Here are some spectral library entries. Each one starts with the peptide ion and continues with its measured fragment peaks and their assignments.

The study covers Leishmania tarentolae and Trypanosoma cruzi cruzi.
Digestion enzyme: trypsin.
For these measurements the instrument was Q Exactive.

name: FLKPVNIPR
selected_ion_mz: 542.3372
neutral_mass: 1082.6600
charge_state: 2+
m/z | Relative intensity | assignment
84.0449 | 3 | 
84.0813 | 23 | imm(K-NH3)
86.0970 | 24 | imm(L/I)
92.0170 | 1 | 
97.6802 | 1 | 
102.0556 | 1 | 
110.0717 | 4 | 
112.0872 | 1 | imm(R-NH3)
120.0810 | 19 | imm(F)
120.0895 | 1 | 
129.1023 | 100 | 
136.0758 | 7 | 
149.0237 | 2 | 
160.0430 | 2 | 
166.0619 | 1 | 
167.0929 | 3 | 
169.1339 | 1 | int. PV-CO
175.1186 | 4 | y_1
178.0612 | 2 | 
183.1130 | 2 | 
193.0972 | 2 | 
195.0876 | 6 | 
197.1282 | 2 | int. PV
201.1230 | 2 | 
210.0245 | 1 | 
225.0983 | 2 | 
233.1646 | 19 | a_2
242.1860 | 7 | int. LK
261.1597 | 3 | b_2
272.1740 | 2 | y_2
311.1717 | 2 | int. PVN
332.0956 | 2 | 
424.2559 | 2 | int. PVNI
459.2455 | 1 | 
499.2985 | 2 | y_4
596.2995 | 1 | 
598.3645 | 2 | y_5
695.4199 | 64 | y_6
823.5156 | 9 | y_7
888.4984 | 3 | 
Certainty: very high, 99%

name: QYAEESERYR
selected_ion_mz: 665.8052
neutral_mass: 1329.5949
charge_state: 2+
m/z | Relative intensity | assignment
101.0713 | 4 | a_1
128.7609 | 2 | 
136.0748 | 3 | imm(Y)
173.9874 | 2 | 
175.1183 | 12 | y_1
177.6730 | 2 | 
201.0866 | 5 | int. AE
246.1220 | 4 | 
247.1071 | 10 | 
259.0925 | 3 | int. EE
264.1343 | 13 | a_2
274.1198 | 3 | b_2-H2O
292.1289 | 4 | b_2
338.1810 | 4 | y_2
345.1541 | 3 | b_3-H2O
346.1382 | 6 | b_3-NH3
355.6830 | 4 | y_5^2+
363.1664 | 3 | b_3
420.2038 | 7 | y_6^2+
494.2806 | 7 | y_3
520.2441 | 6 | y_8^2+
534.3365 | 3 | 
581.1098 | 3 | 
601.7767 | 6 | y_9^2+
627.2795 | 3 | 
648.2839 | 17 | 
656.7986 | 61 | prec-H2O^2+
657.2926 | 100 | prec-NH3^2+
693.3265 | 7 | y_5-NH3
710.3520 | 5 | y_5
767.3767 | 3 | 
822.3691 | 7 | y_6-NH3
951.4078 | 6 | y_7-NH3
968.4469 | 3 | y_7
1022.4454 | 9 | y_8-NH3
1039.4788 | 8 | y_8
1128.5110 | 4 | 
1156.4851 | 3 | b_9
1330.7368 | 3 | 
Certainty: very high, 99%